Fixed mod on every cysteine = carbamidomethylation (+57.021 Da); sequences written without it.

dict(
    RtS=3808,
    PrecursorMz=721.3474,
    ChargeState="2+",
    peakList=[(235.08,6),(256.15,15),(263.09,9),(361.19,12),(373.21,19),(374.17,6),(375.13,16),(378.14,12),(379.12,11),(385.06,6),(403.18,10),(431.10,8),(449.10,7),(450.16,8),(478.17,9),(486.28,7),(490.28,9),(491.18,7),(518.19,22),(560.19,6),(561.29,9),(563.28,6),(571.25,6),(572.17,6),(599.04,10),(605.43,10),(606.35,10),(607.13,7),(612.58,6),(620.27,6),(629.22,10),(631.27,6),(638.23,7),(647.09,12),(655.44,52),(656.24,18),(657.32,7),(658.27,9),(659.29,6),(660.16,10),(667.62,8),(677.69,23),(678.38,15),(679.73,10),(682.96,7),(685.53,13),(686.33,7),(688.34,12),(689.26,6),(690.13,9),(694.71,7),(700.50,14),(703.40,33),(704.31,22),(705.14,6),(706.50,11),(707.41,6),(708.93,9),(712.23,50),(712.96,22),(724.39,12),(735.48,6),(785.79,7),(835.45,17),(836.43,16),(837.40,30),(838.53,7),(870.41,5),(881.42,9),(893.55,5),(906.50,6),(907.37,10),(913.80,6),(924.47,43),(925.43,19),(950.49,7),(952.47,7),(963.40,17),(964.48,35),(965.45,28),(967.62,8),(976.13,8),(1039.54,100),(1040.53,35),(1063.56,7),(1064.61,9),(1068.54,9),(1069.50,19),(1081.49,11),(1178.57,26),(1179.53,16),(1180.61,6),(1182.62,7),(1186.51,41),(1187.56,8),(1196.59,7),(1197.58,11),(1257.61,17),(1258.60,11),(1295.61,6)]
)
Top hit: SPAFDSIM(diox)AETLK
P(correct): 0.90
Elemental formula: C62H100N14O23S; Calculated monoisotopic mass: 1440.6806 Da; Precursor mass error: -0.3 ppm; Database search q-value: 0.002; Taxon: Escherichia coli; Neutral mass: 1440.680 Da
Annotated peaks:
256.15: b3
361.19: y3
375.13: a4
403.18: b4
490.28: y4
518.19: b5
561.29: y5
712.23: prec-H2O²⁺
724.39: y6
837.40: y7
838.53: y7+i
881.42: b8
906.50: y8-H2O
924.47: y8
925.43: y8+i
952.47: b9
1039.54: y9
1040.53: y9+i
1063.56: b10-H2O
1081.49: b10
1182.62: b11
1186.51: y10
1187.56: y10+i
1257.61: y11
1258.60: y11+i
1295.61: b12

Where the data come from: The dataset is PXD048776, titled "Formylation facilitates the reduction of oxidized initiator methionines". Organism: Escherichia coli. The sample: method: C18 nanoLC, Orbitrap Fusion Lumos, positive mode, DDA CID. The sample was digested using trypsin. How were the ions fragmented? By CID. Fragments were measured at unit resolution, so match them within 0.5 m/z.